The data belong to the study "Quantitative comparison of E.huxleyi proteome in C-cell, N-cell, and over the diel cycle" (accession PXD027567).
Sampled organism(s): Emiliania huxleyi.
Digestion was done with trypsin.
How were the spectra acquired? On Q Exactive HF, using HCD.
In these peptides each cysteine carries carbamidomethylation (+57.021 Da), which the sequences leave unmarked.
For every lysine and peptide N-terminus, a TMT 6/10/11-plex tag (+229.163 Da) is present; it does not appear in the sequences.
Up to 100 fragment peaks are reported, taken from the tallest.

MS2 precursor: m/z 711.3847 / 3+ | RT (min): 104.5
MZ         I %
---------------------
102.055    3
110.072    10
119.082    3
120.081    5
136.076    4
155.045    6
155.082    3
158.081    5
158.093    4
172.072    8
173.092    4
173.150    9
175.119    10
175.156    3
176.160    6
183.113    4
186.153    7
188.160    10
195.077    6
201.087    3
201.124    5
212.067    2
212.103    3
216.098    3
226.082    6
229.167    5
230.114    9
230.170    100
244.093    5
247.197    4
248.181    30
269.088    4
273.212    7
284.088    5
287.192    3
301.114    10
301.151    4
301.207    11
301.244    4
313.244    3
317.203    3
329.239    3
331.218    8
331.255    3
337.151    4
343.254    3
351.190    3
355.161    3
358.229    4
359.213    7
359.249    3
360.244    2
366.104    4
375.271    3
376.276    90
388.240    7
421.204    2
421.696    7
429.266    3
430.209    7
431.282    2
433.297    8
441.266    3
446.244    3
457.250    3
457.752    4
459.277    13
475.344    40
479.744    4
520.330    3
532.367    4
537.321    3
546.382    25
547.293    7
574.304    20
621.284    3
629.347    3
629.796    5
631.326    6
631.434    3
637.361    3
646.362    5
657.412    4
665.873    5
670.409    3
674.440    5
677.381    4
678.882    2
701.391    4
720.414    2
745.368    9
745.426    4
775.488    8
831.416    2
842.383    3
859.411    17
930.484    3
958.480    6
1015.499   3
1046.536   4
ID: ASADGNNVGNEVTQAVK
How sure: 99%
Mods: only the fixed ones; Chemical formula: C83[13C]8H152N24[15N]2O32; Bonds covered: 14 of 16; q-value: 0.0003; Measured neutral mass: 2131.132 Da; Order not fixed by the main ion series: N10-V12
Interpreted peaks: 230.170 -> whole tag; 376.276 -> y1; 475.344 -> y2; 546.382 -> y3; 574.304 -> b4; 859.411 -> b7; 459.277 -> b3; 301.207 -> b1; 301.114 -> internal GNE; 745.368 -> b6; 775.488 -> y5; 273.212 -> a1; 388.240 -> b2; 631.326 -> b5; 958.480 -> b8; 244.093 -> internal ADG; 674.440 -> y4; 301.151 -> internal TQA; 657.412 -> y4-NH3; 930.484 -> a8; 359.249 -> y1-NH3; 102.055 -> Imm-E; 842.383 -> b7-NH3; 429.266 -> y6-NH3^2; 441.266 -> b3-H2O; 1015.499 -> b9; 431.282 -> a3; 831.416 -> a7; 360.244 -> a2